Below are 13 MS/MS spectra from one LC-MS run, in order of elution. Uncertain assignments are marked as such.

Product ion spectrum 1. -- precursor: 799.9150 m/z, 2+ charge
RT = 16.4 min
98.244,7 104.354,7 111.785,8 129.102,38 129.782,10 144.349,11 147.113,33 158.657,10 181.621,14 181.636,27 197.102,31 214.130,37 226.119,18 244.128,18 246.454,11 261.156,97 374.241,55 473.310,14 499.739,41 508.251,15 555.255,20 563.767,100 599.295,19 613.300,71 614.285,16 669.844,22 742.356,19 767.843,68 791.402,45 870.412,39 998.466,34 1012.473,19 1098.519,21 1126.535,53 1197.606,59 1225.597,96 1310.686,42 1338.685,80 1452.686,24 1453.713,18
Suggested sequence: GRPSSEQQQQVINK [near certain, 99%]
Mods: none
Monoisotopic mass: 1597.8172 Da
Termini: one end was not made by the enzyme
Matched peaks:
147.113: y1
261.156: y2
374.241: y3
473.310: y4
214.130: b2
614.285: b6
742.356: b7
870.412: b8
998.466: b9
499.739: b9^2+
1126.535: b10
563.767: b10^2+
1225.597: b11
613.300: b11^2+
1338.685: b12
669.844: b12^2+
129.102: y1-H2O
244.128: y2-NH3
197.102: b2-NH3
555.255: b10-NH3^2+
1197.606: a11
1310.686: a12
791.402: precursor-NH3^2+

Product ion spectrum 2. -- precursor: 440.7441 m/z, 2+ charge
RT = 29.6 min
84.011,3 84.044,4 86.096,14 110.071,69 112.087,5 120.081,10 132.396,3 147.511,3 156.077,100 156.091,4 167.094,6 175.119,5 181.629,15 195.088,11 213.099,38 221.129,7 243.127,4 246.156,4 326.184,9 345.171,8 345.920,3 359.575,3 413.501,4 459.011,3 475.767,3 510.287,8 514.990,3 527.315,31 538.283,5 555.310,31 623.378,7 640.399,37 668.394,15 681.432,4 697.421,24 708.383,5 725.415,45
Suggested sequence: RMGPILGH [very likely, 95%]
Mods: none
Monoisotopic mass: 879.4749 Da
Protein's organism: Arabidopsis thaliana
Termini: one end was not made by the enzyme
Matched peaks:
156.077: y1
213.099: y2
326.184: y3
345.171: b3
555.310: b5
668.394: b6
725.415: b7
195.088: y2-H2O
538.283: b5-NH3
708.383: b7-NH3
527.315: a5
640.399: a6
697.421: a7
86.096: imm. L/I
110.071: imm. H
112.087: imm. R-NH3

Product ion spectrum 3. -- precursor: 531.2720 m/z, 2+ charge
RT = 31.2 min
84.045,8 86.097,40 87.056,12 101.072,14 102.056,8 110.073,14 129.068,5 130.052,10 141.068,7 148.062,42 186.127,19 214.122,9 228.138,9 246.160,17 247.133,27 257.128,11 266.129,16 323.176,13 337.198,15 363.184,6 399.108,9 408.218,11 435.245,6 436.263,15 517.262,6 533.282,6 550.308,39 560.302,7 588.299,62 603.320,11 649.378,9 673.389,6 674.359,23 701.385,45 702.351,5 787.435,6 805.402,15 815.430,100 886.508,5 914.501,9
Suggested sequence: AGHPPGAINVE [near certain, 99%]
Mods: none
Monoisotopic mass: 1060.5302 Da
Protein's organism: Arabidopsis thaliana
Termini: one end was not made by the enzyme
Matched peaks:
148.062: y1
247.133: y2
129.068: b2
266.129: b3
363.184: b4
517.262: b6
588.299: b7
701.385: b8
815.430: b9
408.218: b9^2+
914.501: b10
130.052: y1-H2O
101.072: a2
560.302: a7
673.389: a8
787.435: a9
886.508: a10
186.127: internal-NV-CO
214.122: internal-NV
228.138: internal-IN
323.176: internal-PPGA
436.263: internal-PPGAI
550.308: internal-PPGAIN
84.045: imm. E-H2O
86.097: imm. L/I
87.056: imm. N
102.056: imm. E
110.073: imm. H

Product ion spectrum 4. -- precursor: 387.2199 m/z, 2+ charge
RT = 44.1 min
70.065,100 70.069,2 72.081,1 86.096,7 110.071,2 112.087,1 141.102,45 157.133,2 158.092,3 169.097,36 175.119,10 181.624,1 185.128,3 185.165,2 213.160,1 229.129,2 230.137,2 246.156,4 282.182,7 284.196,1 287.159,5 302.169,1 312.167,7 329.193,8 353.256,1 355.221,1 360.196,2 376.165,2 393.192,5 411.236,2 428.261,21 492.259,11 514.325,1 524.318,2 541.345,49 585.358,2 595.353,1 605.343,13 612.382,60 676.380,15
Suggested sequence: PALVM[Oxidation]AR [near certain, 99%]
Mods: oxidation on M5
Monoisotopic mass: 772.4265 Da
Termini: one end was not made by the enzyme
Matched peaks:
175.119: y1
246.156: y2
393.192: y3
492.259: y4
605.343: y5
676.380: y6
169.097: b2
282.182: b3
158.092: y1-NH3
229.129: y2-NH3
329.193: y3-CH4SO
376.165: y3-NH3
428.261: y4-CH4SO
541.345: y5-CH4SO
612.382: y6-CH4SO
141.102: a2
355.221: precursor-CH4SO^2+
157.133: internal-AL-CO
185.128: internal-AL
185.165: internal-LV-CO
213.160: internal-LV
284.196: internal-ALV
360.196: internal-LVM[Oxidation]
70.065: imm. P
72.081: imm. V
86.096: imm. L/I
112.087: imm. R-NH3

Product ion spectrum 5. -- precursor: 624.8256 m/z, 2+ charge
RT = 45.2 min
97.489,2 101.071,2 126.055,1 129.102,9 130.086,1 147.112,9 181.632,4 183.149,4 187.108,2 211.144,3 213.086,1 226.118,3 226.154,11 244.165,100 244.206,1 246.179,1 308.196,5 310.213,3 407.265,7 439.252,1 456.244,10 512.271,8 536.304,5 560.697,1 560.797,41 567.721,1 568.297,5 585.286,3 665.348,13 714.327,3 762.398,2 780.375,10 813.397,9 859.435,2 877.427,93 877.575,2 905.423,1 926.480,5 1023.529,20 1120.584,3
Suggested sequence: GAPPIVEEPDPK [near certain, 99%]
Mods: none
Monoisotopic mass: 1247.6398 Da
Termini: one end was not made by the enzyme
Matched peaks:
147.112: y1
244.165: y2
456.244: y4
585.286: y5
714.327: y6
813.397: y7
926.480: y8
1023.529: y9
512.271: y9^2+
1120.584: y10
560.797: y10^2+
226.118: b3
129.102: y1-H2O
130.086: y1-NH3
226.154: y2-H2O
101.071: a2
183.149: internal-PI-CO
211.144: internal-PI
213.086: internal-PD
308.196: internal-PPI
310.213: internal-PIV
407.265: internal-PPIV
439.252: internal-PIVE
536.304: internal-PPIVE
568.297: internal-PIVEE
665.348: internal-PPIVEE

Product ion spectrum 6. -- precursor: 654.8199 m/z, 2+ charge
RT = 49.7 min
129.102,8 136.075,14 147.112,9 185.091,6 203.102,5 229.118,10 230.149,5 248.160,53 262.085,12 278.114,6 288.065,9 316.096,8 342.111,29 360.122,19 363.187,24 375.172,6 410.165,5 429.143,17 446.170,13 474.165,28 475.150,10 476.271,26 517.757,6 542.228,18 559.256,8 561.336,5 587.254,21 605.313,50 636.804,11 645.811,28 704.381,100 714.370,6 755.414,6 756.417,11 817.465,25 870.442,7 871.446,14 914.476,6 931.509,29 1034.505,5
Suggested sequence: ETM[Oxidation]NIVELDTK [near certain, 99%]
Mods: oxidation on M3
Monoisotopic mass: 1307.6279 Da
Termini: one end was not made by the enzyme
Matched peaks:
147.112: y1
248.160: y2
363.187: y3
476.271: y4
605.313: y5
704.381: y6
817.465: y7
931.509: y8
129.102: y1-H2O
230.149: y2-H2O
914.476: y8-NH3
360.122: b3-H2O
474.165: b4-H2O
475.150: b4-NH3
587.254: b5-H2O
203.102: a2
645.811: precursor-H2O^2+
229.118: internal-VE
262.085: internal-M[Oxidation]N

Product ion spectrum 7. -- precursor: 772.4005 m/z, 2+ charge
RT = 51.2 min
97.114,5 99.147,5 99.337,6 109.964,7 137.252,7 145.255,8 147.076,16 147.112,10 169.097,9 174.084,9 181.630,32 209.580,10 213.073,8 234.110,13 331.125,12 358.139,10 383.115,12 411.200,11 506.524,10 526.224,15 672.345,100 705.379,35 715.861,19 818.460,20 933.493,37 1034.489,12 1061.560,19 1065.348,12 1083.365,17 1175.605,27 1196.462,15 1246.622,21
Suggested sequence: ISPANQDIATSDAIK [toss-up, 50%]; alternatively ISPANQDLATSDAIK [toss-up, 50%]
Matched peaks (first sequence):
147.112: y1
705.379: y7
818.460: y8
933.493: y9
1061.560: y10
1175.605: y11
1246.622: y12
672.345: y13^2+
715.861: y14^2+
169.097: internal-PA
358.139: internal-NQD
411.200: internal-PANQ
526.224: internal-PANQD

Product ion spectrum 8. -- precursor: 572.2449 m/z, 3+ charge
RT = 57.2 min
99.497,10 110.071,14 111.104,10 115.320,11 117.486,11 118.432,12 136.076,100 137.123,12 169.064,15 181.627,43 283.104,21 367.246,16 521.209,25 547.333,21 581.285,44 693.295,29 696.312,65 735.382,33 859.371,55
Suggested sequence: EHGNTPGYYDGRYW [very likely, 90%]
Mods: none
Monoisotopic mass: 1713.7172 Da
Termini: one end was not made by the enzyme
Matched peaks:
581.285: y4
696.312: y5
859.371: y6
693.295: b7
521.209: b5-H2O
110.071: imm. H
136.076: imm. Y

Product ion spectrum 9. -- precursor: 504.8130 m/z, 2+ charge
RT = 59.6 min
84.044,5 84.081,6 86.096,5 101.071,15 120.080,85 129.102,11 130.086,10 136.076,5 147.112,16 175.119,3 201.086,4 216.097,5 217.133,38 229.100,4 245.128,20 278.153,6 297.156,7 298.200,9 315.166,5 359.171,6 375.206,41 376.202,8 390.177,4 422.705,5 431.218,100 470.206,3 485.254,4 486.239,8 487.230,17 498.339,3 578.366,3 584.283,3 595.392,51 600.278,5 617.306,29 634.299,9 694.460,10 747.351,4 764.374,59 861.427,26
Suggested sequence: VSQVPPILR [likely, 75%]
Matched peaks:
175.119: y1
498.339: y4
595.392: y5
298.200: y5^2+
694.460: y6
315.166: b3
578.366: y5-NH3
297.156: b3-H2O
84.044: imm. Q-NH3
86.096: imm. L/I
101.071: imm. Q

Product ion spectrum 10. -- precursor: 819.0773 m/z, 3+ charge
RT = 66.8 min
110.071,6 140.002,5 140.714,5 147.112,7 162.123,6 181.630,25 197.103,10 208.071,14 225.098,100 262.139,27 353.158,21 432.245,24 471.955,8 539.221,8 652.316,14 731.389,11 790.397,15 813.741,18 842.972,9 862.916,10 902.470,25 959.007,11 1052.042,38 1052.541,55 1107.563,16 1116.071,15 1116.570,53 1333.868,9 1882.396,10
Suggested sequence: SHQGEIPYREGQSVGVIADGIDK [very likely, 90%]
Mods: none
Monoisotopic mass: 2454.2139 Da
Termini: one end was not made by the enzyme
Matched peaks:
147.112: y1
262.139: y2
432.245: y4
731.389: y7
902.470: y17^2+
959.007: y18^2+
1052.042: y20^2+
1116.071: y21^2+
225.098: b2
353.158: b3
539.221: b5
652.316: b6
862.916: b16^2+
1107.563: y21-NH3^2+
197.103: a2
110.071: imm. H
1052.541: y20^2+ iso1

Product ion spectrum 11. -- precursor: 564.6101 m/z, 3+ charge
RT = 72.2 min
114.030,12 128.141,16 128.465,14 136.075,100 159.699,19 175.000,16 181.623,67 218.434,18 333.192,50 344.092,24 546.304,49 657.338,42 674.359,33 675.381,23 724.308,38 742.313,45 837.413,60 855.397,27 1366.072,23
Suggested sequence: FHGPTDSLYQGGVWK [very likely, 90%]
Mods: none
Monoisotopic mass: 1690.8104 Da
Termini: one end was not made by the enzyme
Matched peaks:
333.192: y2
546.304: y5
674.359: y6
837.413: y7
742.313: b7
855.397: b8
657.338: y6-NH3
724.308: b7-H2O
136.075: imm. Y

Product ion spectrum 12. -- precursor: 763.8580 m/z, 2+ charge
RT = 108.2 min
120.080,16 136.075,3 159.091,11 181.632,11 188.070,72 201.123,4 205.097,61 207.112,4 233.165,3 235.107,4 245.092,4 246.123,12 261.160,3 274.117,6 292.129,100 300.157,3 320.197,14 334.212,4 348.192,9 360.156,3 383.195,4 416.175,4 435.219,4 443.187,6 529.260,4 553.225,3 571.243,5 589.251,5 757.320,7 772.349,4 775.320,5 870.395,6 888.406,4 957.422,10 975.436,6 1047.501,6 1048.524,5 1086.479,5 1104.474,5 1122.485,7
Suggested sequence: GSGSATQGEISFISW [near certain, 99%]
Mods: none
Monoisotopic mass: 1525.7049 Da
Termini: one end was not made by the enzyme
Matched peaks:
205.097: y1
292.129: y2
589.251: b7
775.320: b9
888.406: b10
975.436: b11
274.117: y2-H2O
443.187: b6-H2O
571.243: b7-H2O
870.395: b10-H2O
957.422: b11-H2O
201.123: internal-IS
207.112: internal-SF-CO
233.165: internal-FI-CO
235.107: internal-SF
261.160: internal-FI
300.157: internal-GEI
348.192: internal-ISF
416.175: internal-TQGE
435.219: internal-SFIS
120.080: imm. F
159.091: imm. W

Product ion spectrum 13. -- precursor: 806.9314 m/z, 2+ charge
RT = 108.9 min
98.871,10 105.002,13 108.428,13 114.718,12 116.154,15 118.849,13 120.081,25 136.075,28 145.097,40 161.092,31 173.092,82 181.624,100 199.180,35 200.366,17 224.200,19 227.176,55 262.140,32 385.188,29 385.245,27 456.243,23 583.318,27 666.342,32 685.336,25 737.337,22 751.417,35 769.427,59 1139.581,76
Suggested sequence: LLASPWTPESGLVTAA [very likely, 90%]
Mods: none
Monoisotopic mass: 1611.8508 Da
Termini: one end was not made by the enzyme
Matched peaks:
161.092: y2
262.140: y3
227.176: b2
385.245: b4
769.427: b7
1139.581: b11
751.417: b7-H2O
199.180: a2
385.188: internal-PWT

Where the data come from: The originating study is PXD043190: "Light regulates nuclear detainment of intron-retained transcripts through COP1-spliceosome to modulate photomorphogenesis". Taxonomy: Arabidopsis thaliana. Recorded for this sample: genotype: DCS1 overexpression (YFP tag); treatment: immunoprecipitation bait DCS1 (YFP tag). Enzyme: trypsin. Precursors were fragmented using HCD; instrument: Orbitrap Fusion.